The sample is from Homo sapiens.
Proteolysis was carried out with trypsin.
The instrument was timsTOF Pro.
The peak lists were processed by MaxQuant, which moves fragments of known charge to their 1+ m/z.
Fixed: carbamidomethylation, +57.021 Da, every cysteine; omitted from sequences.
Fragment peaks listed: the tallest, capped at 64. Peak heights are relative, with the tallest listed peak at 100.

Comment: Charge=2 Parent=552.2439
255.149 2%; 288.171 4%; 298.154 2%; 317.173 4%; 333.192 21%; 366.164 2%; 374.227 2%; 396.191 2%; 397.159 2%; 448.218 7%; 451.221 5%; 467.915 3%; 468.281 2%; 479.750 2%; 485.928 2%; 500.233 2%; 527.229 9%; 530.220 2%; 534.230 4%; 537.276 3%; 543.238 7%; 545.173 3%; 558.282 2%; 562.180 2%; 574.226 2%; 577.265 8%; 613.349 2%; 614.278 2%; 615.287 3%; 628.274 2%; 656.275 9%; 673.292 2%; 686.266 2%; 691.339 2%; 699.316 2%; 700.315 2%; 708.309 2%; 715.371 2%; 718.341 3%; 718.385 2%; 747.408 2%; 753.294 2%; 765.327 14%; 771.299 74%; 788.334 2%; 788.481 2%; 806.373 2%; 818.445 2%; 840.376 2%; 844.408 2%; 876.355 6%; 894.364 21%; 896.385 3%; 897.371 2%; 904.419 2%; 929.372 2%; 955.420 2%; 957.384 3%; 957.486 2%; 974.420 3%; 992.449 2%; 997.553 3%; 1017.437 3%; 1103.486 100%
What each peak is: none made
Best hit: unknown
Precursor neutral mass: 1102.473 Da